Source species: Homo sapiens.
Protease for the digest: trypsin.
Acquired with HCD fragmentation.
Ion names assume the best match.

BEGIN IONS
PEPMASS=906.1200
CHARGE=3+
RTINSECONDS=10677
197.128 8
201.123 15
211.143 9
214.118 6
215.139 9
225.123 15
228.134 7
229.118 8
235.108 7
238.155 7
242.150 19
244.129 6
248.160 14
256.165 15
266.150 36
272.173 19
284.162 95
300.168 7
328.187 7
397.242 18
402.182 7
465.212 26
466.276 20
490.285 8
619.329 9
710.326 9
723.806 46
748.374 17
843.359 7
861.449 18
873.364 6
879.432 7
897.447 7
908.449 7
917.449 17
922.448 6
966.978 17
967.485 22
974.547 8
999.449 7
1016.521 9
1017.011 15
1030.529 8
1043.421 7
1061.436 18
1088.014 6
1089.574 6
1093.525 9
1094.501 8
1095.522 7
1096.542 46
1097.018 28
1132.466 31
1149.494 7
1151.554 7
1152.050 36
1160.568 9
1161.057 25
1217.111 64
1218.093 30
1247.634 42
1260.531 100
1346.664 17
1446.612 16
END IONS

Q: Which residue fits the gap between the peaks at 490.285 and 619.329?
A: The two peaks differ by 129.044; this matches glutamate (E), residue mass 129.043.

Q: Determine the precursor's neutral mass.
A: Evaluating 3 × (m/z − 1.00728) gives 2715.338 Da.

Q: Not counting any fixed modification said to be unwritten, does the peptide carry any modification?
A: Yes, acetylation on the N-terminus and carbamidomethylation on C5.

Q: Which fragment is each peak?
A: 248.16 y2 +TK, 490.29 y4 +EI, 619.33 y5 +E, 748.37 y6 +E, 861.45 y7 +L, 974.55 y8 +L, 1089.57 y9 +D, 1247.63 y11 +GT, 917.45 y16²⁺, 966.98 y17²⁺ +V, 1016.52 y18²⁺ +V, 1096.54 y19²⁺ +C(cam), 1160.57 y20²⁺ +Q, 1217.11 y21²⁺ +I, 284.16 b2 +(ac)-LQ, 397.24 b3 +I, 908.45 y16-H2O²⁺, 1088.01 y19-NH3²⁺, 1151.55 y20-H2O²⁺, 1152.05 y20-NH3²⁺, 266.15 b2-H2O, 256.17 a2, 197.13 int IT-H2O, 201.12 int VE-CO, 215.14 int IT, 229.12 int VE, 242.15 int QI, 244.13 int DK, 328.19 int VVE, 402.18 int IQC(cam), 967.49 y17²⁺ iso1

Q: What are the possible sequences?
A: (ac)-LQIQC(cam)VVEDDKVGTDLLEEEITK 0.99

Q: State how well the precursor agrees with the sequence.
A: The calculated m/z is 906.1248, so the error is -5.3 ppm.